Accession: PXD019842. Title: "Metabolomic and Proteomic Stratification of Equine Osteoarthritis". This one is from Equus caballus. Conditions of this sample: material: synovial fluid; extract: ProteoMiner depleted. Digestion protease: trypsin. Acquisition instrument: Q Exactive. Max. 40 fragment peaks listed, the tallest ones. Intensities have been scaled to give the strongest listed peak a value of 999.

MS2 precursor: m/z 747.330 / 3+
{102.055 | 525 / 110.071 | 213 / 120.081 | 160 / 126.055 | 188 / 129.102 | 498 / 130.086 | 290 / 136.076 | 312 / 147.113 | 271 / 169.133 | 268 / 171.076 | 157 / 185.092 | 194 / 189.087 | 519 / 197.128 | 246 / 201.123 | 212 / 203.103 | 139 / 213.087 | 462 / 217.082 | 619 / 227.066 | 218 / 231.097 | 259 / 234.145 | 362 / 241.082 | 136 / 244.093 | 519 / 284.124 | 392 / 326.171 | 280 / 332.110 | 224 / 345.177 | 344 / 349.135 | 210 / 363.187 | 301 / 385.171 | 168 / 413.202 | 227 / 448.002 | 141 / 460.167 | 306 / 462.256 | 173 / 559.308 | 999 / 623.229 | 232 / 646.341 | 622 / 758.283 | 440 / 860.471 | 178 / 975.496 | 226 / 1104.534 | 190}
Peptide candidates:
1. SEDQYPDATEEDLTSPVESK, 99%
Chemical formula: C93H142N22O42
Calculated monoisotopic mass: 2238.9652 Da
Matched intensity: 83%
Cleavages seen: 13 of 19
Order not fixed by the main ion series: S1-E2, P6-E10, L13-T14
Annotation:
- 102.055: E immonium
- 129.102: y_1-H2O+
- 130.086: y_1-NH3+
- 136.076: Y immonium
- 147.113: y_1+
- 169.133: PV-CO internal
- 185.092: SP internal
- 189.087: a_2+
- 197.128: PV internal
- 203.103: TE-CO internal
- 213.087: PD internal
- 217.082: b_2+
- 231.097: TE internal
- 234.145: y_2+
- 244.093: DQ internal
- 284.124: PDA internal
- 326.171: PVE internal
- 332.110: b_3+
- 345.177: y_3-H2O+
- 363.187: y_3+
- 385.171: PDAT internal
- 413.202: SPVE internal
- 460.167: b_4+
- 462.256: y_4+
- 559.308: y_5+
- 623.229: b_5+
- 646.341: y_6+
- 860.471: y_8+
- 975.496: y_9+
- 1104.534: y_10+